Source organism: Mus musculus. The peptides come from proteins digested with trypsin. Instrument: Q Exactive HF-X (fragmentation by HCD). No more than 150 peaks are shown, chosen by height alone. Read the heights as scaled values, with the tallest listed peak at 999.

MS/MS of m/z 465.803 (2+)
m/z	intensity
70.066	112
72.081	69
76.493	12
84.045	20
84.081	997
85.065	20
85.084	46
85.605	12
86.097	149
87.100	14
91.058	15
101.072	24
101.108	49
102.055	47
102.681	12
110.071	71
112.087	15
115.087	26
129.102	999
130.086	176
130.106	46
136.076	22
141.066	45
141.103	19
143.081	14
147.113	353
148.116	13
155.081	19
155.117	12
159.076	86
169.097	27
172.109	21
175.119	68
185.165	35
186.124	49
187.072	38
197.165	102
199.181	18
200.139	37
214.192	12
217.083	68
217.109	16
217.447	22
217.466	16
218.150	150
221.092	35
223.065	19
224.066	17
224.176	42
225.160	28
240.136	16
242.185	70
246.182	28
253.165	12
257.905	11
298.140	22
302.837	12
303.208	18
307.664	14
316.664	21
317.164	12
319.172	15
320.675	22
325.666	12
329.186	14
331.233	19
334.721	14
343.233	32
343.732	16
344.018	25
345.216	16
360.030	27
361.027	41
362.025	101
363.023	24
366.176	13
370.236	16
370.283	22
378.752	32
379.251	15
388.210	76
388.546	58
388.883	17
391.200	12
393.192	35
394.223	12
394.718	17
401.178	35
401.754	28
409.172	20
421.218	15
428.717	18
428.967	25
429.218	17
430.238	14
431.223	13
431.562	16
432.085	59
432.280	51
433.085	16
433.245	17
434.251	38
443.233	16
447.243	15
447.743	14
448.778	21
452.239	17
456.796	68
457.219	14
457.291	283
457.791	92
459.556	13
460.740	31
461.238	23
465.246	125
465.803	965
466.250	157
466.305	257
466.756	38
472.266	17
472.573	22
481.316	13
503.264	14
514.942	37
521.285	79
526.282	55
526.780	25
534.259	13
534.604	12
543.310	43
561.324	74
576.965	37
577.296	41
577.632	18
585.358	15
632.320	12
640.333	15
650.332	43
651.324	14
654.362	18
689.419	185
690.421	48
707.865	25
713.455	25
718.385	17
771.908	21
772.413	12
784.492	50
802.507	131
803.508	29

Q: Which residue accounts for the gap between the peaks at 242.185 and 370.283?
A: Here the gap is 128.098, a match for lysine (K) with its residue mass of 128.095.

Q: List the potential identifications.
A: {"KLKETLAK": 0.99}

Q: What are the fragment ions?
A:
* 147.113 = y1
* 218.150 = y2
* 331.233 = y3
* 432.280 = y4
* 561.324 = y5
* 689.419 = y6
* 345.216 = y6++
* 802.507 = y7
* 401.754 = y7++
* 242.185 = b2
* 370.283 = b3
* 713.455 = b6
* 784.492 = b7
* 129.102 = y1-H2O
* 130.086 = y1-NH3
* 200.139 = y2-H2O
* 543.310 = y5-H2O
* 224.176 = b2-H2O
* 225.160 = b2-NH3
* 481.316 = b4-H2O
* 101.108 = a1
* 214.192 = a2
* 456.796 = parent-H2O++
* 457.291 = parent-NH3++
* 465.803 = parent++
* 84.045 = immonium E-H2O
* 84.081 = immonium K-NH3
* 86.097 = immonium L/I
* 102.055 = immonium E
* 85.084 = immonium K-NH3 13C
* 87.100 = immonium L/I 13C
* 130.106 = y1-H2O 13C
* 148.116 = y1 13C
* 457.791 = parent-NH3++ 13C
* 466.305 = parent++ 13C
* 690.421 = y6 13C
* 803.508 = y7 13C